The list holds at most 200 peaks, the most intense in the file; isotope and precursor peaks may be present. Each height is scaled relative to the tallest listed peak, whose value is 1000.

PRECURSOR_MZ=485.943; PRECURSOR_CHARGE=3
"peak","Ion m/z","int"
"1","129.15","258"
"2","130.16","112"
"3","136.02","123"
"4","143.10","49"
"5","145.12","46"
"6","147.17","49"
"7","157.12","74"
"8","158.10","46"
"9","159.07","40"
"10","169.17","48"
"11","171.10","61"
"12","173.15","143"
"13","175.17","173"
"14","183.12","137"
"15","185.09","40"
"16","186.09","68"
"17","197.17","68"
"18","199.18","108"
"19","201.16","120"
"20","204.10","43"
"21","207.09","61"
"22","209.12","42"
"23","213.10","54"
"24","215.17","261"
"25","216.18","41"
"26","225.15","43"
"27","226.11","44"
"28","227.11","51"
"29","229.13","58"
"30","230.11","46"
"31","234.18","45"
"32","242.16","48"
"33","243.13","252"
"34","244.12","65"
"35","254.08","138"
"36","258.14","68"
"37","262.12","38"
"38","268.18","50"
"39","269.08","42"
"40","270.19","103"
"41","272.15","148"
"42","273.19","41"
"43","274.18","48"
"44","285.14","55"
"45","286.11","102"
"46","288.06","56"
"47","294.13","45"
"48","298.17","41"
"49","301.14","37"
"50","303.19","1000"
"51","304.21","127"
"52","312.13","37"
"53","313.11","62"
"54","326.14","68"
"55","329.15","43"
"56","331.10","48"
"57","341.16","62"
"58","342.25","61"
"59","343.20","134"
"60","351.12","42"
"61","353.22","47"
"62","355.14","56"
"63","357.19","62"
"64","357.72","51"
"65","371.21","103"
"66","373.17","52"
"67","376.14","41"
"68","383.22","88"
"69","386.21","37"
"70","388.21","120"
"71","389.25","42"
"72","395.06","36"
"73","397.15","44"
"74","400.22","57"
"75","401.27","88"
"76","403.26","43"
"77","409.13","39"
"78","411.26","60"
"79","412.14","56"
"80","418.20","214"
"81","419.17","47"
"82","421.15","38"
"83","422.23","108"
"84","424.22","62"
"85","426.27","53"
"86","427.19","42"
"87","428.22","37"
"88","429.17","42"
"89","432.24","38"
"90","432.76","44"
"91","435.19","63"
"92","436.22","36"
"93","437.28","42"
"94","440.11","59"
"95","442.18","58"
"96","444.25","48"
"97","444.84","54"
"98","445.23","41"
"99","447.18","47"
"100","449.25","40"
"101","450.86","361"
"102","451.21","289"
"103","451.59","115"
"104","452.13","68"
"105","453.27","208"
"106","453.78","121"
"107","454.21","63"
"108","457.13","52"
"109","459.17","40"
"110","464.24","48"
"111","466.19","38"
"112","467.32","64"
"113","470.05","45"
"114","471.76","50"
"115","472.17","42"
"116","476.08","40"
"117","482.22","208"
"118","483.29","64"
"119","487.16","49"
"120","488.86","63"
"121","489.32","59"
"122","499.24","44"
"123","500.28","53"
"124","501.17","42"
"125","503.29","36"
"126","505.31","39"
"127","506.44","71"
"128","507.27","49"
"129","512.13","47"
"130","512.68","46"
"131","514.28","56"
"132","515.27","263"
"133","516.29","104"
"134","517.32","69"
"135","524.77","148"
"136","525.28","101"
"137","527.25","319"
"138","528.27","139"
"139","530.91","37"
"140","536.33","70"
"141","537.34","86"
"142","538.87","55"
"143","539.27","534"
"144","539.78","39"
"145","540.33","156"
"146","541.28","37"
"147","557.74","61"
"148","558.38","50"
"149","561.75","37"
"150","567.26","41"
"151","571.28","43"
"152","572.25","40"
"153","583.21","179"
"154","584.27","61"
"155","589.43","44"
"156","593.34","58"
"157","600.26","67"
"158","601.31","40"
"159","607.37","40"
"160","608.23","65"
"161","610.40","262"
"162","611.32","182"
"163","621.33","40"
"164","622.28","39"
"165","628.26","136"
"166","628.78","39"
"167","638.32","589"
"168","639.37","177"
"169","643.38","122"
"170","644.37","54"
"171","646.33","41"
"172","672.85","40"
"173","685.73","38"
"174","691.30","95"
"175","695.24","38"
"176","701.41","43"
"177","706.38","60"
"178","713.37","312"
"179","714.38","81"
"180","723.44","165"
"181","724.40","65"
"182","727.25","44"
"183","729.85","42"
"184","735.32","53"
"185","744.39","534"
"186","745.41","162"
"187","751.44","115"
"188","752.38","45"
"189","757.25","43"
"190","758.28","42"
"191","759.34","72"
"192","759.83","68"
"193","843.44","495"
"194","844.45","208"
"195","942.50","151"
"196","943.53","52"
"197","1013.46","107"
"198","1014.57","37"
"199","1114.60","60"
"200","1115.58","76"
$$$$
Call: IEVTAVVTQPDKR
Match confidence: 99%
Formula: C63H110N18O21
Explained intensity: 24%
Bond coverage: 11 of 12
Measured neutral mass: 1454.807 Da
Order not fixed by the main ion series: I1-E2
Interpreted peaks:
175.17 y1
303.19 y2
418.20 y3
515.27 y4
643.38 y5
744.39 y6
843.44 y7
422.23 y7^2
942.50 y8
1013.46 y9
1114.60 y10
243.13 b2
514.28 b5
215.17 a2
419.17 y3 13C
516.29 y4 13C
644.37 y5 13C
745.41 y6 13C
844.45 y7 13C
943.53 y8 13C
1014.57 y9 13C

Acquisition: Organism: Trichodesmium erythraeum IMS101. Experimental condition: strain: IMS101. Peptides were produced with trypsin as the protease. Mass spectrometer: Orbitrap Fusion. Fragments were measured at unit resolution, so match them within 0.5 m/z.